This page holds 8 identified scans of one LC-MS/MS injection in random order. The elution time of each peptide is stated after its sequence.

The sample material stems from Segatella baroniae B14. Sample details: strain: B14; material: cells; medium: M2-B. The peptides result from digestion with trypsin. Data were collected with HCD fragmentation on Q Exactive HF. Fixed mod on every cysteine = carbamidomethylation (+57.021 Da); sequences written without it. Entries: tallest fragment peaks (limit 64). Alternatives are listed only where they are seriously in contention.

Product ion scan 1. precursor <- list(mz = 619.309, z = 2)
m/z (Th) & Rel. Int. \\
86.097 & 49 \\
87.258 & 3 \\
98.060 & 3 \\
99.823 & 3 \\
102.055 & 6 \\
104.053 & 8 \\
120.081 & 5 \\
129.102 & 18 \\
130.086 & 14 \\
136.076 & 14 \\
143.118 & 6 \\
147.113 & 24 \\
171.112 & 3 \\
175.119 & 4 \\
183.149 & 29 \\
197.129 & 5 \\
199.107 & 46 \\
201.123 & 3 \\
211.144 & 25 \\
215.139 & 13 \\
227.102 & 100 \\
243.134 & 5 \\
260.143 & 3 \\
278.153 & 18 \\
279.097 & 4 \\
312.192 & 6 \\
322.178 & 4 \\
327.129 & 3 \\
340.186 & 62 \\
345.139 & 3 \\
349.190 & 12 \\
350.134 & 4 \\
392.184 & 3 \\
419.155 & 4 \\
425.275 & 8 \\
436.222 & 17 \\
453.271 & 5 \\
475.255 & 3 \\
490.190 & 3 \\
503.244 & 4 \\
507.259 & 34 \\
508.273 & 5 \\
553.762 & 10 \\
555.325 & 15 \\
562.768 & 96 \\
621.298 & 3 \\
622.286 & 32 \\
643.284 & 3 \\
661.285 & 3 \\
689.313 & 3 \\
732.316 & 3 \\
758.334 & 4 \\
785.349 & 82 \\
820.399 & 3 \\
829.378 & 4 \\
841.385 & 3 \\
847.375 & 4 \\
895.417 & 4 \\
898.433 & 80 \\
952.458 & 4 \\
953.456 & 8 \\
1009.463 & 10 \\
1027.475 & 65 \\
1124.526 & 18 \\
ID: LPEIYDASAMK
Confidence in the match: confident
Lower-ranked matches: none found
Annotated peaks: 227.102: internal PE, 562.768: y10^2+, 785.349: y7, 898.433: y8, 1027.475: y9, 340.186: b3, 86.097: immonium L/I, 199.107: internal PE-CO, 507.259: y5, 622.286: y6, 183.149: a2, 211.144: b2, 147.113: y1, 1124.526: y10, 278.153: y2, 129.102: y1-H2O, 436.222: y4, 136.076: immonium Y, 130.086: y1-NH3, 215.139: internal EI-CO, 349.190: y3, 1009.463: y9-H2O, 553.762: y10-H2O^2+, 104.053: immonium M, 425.275: a4, 102.055: immonium E, 312.192: a3, 453.271: b4, 243.134: internal EI, 279.097: internal YD, 322.178: b3-H2O, 350.134: internal YDA, 345.139: internal DASA, 689.313: internal PEIYDA, 260.143: y2-H2O, 392.184: internal IYD
Elution time: 58.0 minutes

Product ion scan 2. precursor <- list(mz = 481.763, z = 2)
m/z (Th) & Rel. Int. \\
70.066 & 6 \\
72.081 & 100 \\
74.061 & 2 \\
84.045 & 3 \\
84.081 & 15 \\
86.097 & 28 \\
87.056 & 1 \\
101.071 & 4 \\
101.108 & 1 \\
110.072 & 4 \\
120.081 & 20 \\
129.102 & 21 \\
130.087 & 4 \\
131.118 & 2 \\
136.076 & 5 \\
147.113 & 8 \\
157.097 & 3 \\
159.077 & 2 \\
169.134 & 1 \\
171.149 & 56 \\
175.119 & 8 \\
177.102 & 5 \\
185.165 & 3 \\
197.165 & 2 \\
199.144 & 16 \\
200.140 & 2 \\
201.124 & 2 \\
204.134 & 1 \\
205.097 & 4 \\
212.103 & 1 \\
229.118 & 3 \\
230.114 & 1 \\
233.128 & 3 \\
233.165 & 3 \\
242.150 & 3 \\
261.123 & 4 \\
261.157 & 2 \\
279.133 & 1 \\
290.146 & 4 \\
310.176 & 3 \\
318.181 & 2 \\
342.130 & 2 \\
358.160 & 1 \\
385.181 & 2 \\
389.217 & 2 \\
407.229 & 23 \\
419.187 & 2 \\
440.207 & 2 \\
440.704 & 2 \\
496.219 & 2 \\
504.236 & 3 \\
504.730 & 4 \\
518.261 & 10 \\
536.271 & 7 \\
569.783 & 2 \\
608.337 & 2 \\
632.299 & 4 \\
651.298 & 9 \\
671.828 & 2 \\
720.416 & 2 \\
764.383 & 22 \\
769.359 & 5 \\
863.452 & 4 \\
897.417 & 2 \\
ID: VVIDEPYK
Confidence in the match: confident
Lower-ranked matches: none found
Annotated peaks: 72.081: immonium V, 171.149: a2, 86.097: immonium L/I, 407.229: y3, 764.383: y6, 129.102: y1-H2O, 199.144: b2, 84.081: immonium K-NH3, 518.261: y4-H2O, 651.298: y5, 147.113: y1, 536.271: y4, 70.066: immonium P, 136.076: immonium Y, 130.087: y1-NH3, 863.452: y7, 261.123: internal PY, 310.176: y2, 233.128: internal PY-CO, 84.045: immonium E-H2O, 229.118: internal ID, 389.217: y3-H2O, 342.130: internal DEP, 201.124: internal ID-CO, 358.160: internal IDE, 101.108: immonium K
Elution time: 45.8 minutes

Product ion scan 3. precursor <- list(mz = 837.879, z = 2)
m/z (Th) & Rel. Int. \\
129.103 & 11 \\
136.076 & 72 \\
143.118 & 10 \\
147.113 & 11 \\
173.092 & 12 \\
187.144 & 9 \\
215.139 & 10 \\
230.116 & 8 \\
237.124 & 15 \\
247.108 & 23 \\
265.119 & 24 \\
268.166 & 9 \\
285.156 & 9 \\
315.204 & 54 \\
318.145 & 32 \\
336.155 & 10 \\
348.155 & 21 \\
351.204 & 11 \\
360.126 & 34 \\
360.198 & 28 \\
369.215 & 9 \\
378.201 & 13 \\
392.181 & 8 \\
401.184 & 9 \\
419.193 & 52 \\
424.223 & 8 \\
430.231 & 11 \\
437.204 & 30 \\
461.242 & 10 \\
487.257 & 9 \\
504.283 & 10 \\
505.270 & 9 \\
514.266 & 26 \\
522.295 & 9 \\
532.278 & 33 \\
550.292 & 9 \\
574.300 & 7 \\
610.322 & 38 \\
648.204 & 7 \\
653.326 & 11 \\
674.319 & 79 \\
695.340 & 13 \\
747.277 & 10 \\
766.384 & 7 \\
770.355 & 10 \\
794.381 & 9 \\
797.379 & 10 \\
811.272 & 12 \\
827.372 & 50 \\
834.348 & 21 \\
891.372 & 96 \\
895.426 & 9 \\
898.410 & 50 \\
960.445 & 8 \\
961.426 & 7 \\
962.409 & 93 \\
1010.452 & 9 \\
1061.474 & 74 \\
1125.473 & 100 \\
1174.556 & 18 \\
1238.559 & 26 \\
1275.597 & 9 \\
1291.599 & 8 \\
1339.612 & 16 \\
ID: ATYTLYAGCPM(ox)DPAK
Confidence in the match: confident
Lower-ranked matches: none found
Annotated peaks: 1125.473: y10, 891.372: y8, 962.409: y9, 674.319: y6, 1061.474: y10-CH4SO, 136.076: immonium Y, 315.204: y3, 419.193: b4-H2O, 898.410: y9-CH4SO, 827.372: y8-CH4SO, 610.322: y6-CH4SO, 360.126: internal PM(ox)D, 532.278: b5-H2O, 318.145: b3-H2O, 437.204: b4, 1238.559: y11, 265.119: internal TY, 247.108: internal TY-H2O, 834.348: y7, 1174.556: y11-CH4SO, 1339.612: y12, 237.124: internal TY-CO, 378.201: internal YTL, 695.340: b6-H2O, 173.092: b2, 147.113: y1, 129.103: y1-H2O, 430.231: y4, 770.355: y7-CH4SO, 215.139: internal TL, 336.155: b3, 550.292: b5, 187.144: internal TL-CO, 522.295: a5, 766.384: b7-H2O
Elution time: 51.9 minutes

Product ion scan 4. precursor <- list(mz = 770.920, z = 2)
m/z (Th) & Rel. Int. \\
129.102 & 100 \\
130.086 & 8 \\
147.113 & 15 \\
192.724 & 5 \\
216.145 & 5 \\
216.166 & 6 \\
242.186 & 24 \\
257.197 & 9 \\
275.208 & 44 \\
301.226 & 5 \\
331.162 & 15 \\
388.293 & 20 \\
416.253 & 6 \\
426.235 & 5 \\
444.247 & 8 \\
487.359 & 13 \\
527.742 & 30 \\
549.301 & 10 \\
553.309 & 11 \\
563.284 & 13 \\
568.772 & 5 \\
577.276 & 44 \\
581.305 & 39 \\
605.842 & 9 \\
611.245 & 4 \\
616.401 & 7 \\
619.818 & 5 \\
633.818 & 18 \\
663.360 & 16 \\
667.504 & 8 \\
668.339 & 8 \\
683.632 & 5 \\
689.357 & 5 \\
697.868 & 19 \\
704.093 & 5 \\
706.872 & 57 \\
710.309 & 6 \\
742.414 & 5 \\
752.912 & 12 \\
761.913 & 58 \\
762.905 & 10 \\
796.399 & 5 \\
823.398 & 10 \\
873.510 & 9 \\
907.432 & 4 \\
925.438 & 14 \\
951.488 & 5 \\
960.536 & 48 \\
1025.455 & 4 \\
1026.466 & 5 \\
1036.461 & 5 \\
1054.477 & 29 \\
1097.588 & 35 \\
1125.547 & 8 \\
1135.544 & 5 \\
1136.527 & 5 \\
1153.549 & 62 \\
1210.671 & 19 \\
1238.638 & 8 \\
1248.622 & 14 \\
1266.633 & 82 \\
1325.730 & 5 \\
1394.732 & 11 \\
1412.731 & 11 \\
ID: KSDLHSQEEVLKK
Confidence in the match: confident
Lower-ranked matches: none found
Annotated peaks: 129.102: y1-H2O, 1266.633: b11, 1153.549: b10, 761.913: p-H2O^2+, 706.872: y12^2+, 960.536: y8, 577.276: b10^2+, 275.208: y2, 581.305: b5, 1097.588: y9, 527.742: b9^2+, 1054.477: b9, 242.186: internal LK, 388.293: y3, 1210.671: y10, 697.868: b12^2+, 633.818: b11^2+, 663.360: y11^2+, 331.162: b3, 147.113: y1, 925.438: b8, 1248.622: b11-H2O, 563.284: b5-H2O, 487.359: y4, 553.309: a5, 1394.732: b12, 1412.731: y12, 549.301: y9^2+, 605.842: y10^2+, 873.510: y7, 257.197: y2-H2O, 1238.638: a11, 668.339: b6, 1125.547: a10, 444.247: b4, 130.086: y1-NH3, 616.401: y5, 416.253: a4, 1036.461: b9-H2O, 796.399: b7, 426.235: b4-H2O, 1136.527: b10-NH3, 689.357: b12-NH3^2+, 1135.544: b10-H2O, 568.772: b10-NH3^2+, 1325.730: y11, 907.432: b8-H2O
Elution time: 28.9 minutes

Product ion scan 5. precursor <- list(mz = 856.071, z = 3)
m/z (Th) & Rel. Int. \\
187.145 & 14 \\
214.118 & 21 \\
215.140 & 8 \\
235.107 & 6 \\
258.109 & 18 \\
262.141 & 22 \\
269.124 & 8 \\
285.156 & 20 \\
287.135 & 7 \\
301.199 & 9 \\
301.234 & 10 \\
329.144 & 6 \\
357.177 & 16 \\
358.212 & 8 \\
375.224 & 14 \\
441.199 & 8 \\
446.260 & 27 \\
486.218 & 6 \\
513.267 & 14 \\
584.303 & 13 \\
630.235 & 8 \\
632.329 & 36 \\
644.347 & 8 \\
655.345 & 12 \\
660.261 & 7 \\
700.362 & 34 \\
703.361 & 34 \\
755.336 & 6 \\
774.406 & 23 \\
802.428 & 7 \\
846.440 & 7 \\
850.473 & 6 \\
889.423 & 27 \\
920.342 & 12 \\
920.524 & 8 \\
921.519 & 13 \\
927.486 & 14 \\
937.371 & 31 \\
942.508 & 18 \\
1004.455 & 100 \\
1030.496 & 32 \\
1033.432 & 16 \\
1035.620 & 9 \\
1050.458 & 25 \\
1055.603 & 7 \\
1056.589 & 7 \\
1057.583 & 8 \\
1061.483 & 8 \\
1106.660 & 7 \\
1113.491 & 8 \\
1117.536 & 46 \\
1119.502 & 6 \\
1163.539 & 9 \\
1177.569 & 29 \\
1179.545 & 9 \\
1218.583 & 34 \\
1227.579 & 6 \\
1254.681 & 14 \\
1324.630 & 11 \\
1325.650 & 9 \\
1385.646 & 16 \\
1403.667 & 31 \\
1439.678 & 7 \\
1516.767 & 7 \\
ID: VNAYNDMEILGQTIDDAAGEAIDK
Confidence in the match: confident
Lower-ranked matches: none found
Annotated peaks: 1004.455: y10, 1117.536: y11, 632.329: y6, 1218.583: y12, 703.361: y7, 937.371: b8, 1403.667: y14, 889.423: y9, 446.260: y4, 1050.458: b9, 774.406: y8, 262.141: y2, 214.118: b2, 285.156: b3, 258.109: internal DAA, 1033.432: b9-NH3, 1385.646: y14-H2O, 375.224: y3, 187.145: internal TI-CO, 920.342: b8-NH3, 1163.539: b10, 215.140: internal TI, 269.124: internal GQT-H2O, 660.261: b6-NH3, 287.135: internal GQT, 329.144: internal AAGE, 235.107: internal AY
Elution time: 85.6 minutes

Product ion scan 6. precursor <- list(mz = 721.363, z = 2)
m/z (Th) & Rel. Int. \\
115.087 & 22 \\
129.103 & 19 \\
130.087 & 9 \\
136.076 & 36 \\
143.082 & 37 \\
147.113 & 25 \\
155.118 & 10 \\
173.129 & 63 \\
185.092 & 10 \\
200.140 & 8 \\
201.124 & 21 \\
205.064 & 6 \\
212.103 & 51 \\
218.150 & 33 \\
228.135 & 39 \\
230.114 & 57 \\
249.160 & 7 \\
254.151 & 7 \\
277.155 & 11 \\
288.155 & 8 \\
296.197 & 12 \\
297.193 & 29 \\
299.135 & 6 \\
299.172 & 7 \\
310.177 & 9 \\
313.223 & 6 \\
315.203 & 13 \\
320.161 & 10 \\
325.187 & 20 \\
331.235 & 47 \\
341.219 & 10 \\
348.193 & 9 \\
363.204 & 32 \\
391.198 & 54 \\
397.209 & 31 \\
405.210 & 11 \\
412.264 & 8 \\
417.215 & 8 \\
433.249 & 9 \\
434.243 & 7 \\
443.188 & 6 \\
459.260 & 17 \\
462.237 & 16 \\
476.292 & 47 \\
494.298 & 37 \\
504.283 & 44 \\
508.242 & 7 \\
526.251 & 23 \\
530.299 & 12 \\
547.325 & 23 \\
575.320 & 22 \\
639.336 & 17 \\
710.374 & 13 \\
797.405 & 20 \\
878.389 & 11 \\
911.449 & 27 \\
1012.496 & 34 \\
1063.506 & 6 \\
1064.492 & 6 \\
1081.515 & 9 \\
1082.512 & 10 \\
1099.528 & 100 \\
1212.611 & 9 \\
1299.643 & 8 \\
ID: AASISTNSALESYK
Confidence in the match: confident
Lower-ranked matches: none found
Annotated peaks: 1099.528: y10, 173.129: internal SI-CO, 230.114: b3, 212.103: b3-H2O, 143.082: b2, 136.076: immonium Y, 1012.496: y9, 397.209: y3, 911.449: y8, 147.113: y1, 526.251: y4, 115.087: a2, 201.124: internal SI, 797.405: y7, 325.187: b4-H2O, 129.103: y1-H2O, 639.336: y5, 710.374: y6, 1082.512: y10-NH3, 310.177: y2, 130.087: y1-NH3, 1212.611: y11, 1081.515: y10-H2O, 1299.643: y12, 288.155: internal SIS, 508.242: y4-H2O
Elution time: 48.8 minutes

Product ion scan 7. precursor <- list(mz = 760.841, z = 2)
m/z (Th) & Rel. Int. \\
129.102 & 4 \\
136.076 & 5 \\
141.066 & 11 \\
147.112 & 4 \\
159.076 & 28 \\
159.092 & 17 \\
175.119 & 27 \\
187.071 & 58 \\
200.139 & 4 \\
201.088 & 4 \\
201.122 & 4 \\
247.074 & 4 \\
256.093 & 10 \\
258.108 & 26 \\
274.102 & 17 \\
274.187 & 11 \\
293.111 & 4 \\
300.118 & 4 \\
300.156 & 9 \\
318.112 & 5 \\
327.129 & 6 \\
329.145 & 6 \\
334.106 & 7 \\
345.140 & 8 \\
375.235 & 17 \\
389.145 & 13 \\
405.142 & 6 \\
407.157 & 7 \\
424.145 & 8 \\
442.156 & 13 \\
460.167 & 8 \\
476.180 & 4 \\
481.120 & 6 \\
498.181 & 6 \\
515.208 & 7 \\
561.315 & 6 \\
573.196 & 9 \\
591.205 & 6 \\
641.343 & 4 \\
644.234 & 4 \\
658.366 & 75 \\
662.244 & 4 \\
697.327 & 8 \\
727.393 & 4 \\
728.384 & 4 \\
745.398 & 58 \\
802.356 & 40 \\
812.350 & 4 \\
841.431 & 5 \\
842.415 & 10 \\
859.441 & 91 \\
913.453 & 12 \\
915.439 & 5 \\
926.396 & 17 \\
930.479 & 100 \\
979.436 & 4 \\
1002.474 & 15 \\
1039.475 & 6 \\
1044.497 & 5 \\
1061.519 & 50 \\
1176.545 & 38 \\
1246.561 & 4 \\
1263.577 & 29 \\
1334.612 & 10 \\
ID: GEASDMANSPWTVR
Confidence in the match: confident
Lower-ranked matches: none found
Annotated peaks: 930.479: y8, 859.441: y7, 658.366: y5, 187.071: b2, 745.398: y6, 1061.519: y9, 1176.545: y10, 1263.577: y11, 159.076: a2, 175.119: y1, 258.108: b3, 159.092: immonium W, 274.102: internal ASD, 375.235: y3, 442.156: b5-H2O, 913.453: y8-NH3, 274.187: y2, 1334.612: y12, 256.093: internal ASD-H2O, 842.415: y7-NH3, 573.196: b6-H2O, 460.167: b5, 345.140: b4, 334.106: internal SDM, 327.129: b4-H2O, 591.205: b6, 561.315: y4, 405.142: internal ASDM, 841.431: y7-H2O, 1044.497: y9-NH3, 318.112: internal DMA, 641.343: y5-NH3, 201.122: internal TV, 247.074: internal DM, 644.234: b7-H2O, 727.393: y6-H2O, 201.088: internal EA, 662.244: b7, 1246.561: y11-NH3
Elution time: 56.0 minutes

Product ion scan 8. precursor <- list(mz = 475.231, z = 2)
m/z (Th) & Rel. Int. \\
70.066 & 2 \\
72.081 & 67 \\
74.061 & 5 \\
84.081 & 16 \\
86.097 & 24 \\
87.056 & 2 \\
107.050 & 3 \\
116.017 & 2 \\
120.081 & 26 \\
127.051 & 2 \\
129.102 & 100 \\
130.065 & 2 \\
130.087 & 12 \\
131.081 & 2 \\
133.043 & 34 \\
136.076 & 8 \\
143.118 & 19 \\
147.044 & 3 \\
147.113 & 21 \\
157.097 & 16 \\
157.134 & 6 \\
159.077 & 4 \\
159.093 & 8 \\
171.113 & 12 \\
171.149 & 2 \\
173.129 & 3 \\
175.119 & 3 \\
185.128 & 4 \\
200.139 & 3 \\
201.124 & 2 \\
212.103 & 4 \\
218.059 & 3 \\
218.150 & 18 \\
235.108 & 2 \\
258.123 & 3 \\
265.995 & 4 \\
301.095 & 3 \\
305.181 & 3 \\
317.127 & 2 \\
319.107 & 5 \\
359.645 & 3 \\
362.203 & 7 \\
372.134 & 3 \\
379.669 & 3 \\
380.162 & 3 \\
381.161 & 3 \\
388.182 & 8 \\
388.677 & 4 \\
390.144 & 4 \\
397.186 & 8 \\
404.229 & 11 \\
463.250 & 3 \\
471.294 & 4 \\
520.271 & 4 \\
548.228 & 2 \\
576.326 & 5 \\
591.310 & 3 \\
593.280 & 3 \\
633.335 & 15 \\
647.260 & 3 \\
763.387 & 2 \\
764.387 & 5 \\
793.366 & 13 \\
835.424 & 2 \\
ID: GVCGTAWAK
Confidence in the match: confident
Lower-ranked matches: none found
Annotated peaks: 129.102: a2, 72.081: immonium V, 133.043: immonium C(cam), 147.113: y1, 218.150: y2, 84.081: immonium K-NH3, 157.097: b2, 633.335: y6, 793.366: y7, 130.087: y1-NH3, 404.229: y3, 397.186: y7^2+, 388.182: y7-H2O^2+, 159.093: immonium W, 74.061: immonium T, 319.107: internal CGT, 388.677: y7-NH3^2+, 159.077: internal GT, 390.144: internal CGTA, 218.059: internal CG, 200.139: y2-H2O, 301.095: internal CGT-H2O, 258.123: internal AW, 317.127: b3, 201.124: y2-NH3, 131.081: internal GT-CO
Elution time: 39.9 minutes